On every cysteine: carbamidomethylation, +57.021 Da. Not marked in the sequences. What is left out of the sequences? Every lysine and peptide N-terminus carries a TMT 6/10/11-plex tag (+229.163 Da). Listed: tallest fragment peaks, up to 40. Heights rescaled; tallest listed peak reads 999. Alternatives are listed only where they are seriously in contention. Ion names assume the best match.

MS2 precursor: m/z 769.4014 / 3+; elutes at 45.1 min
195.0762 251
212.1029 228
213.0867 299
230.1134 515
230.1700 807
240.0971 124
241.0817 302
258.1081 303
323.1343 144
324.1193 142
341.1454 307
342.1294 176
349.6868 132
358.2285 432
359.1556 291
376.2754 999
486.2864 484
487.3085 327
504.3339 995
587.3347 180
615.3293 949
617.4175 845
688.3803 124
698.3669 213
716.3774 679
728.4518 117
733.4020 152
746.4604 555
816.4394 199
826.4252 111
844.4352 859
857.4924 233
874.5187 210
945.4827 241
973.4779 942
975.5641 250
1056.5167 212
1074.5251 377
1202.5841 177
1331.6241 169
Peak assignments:
376.2754,y1 +K
504.3339,y2 +Q
617.4175,y3 +L
746.4604,y4 +E
874.5187,y5 +Q
975.5641,y6 +T
358.2285,b1 +Q
486.2864,b2 +Q
615.3293,b3 +E
716.3774,b4 +T
844.4352,b5 +Q
973.4779,b6 +E
1074.5251,b7 +T
1202.5841,b8 +Q
1331.6241,b9 +E
487.3085,y2-NH3
728.4518,y4-H2O
857.4924,y5-NH3
698.3669,b4-H2O
826.4252,b5-H2O
1056.5167,b7-H2O
587.3347,a3
688.3803,a4
816.4394,a5
945.4827,a6
212.1029,internal TQ-H2O
230.1134,internal TQ
240.0971,internal QE-H2O
258.1081,internal QE
341.1454,internal QET-H2O
359.1556,internal QET
230.1700,tag ion
Candidate sequences:
#1 QQETQETQETQELQK - 99%
Formula: C90[13C]8H162N24[15N]2O37
Monoisotopic mass: 2305.1803 Da
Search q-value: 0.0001
Source protein: Interferon alpha-inducible protein 27-like protein 2B (Ifi27l2b, Q8VC49)
Residues: 260-274
Taxon: Mus musculus
Precursor neutral mass: 2305.182 Da
Residues whose order the peaks leave open: none

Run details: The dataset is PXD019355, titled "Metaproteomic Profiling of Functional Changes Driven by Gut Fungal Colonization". Species of origin: Mus musculus. Recorded for this sample: material: jejunal tissue. The proteins underwent trypsin digestion. Instrument: Orbitrap Fusion Lumos, HCD.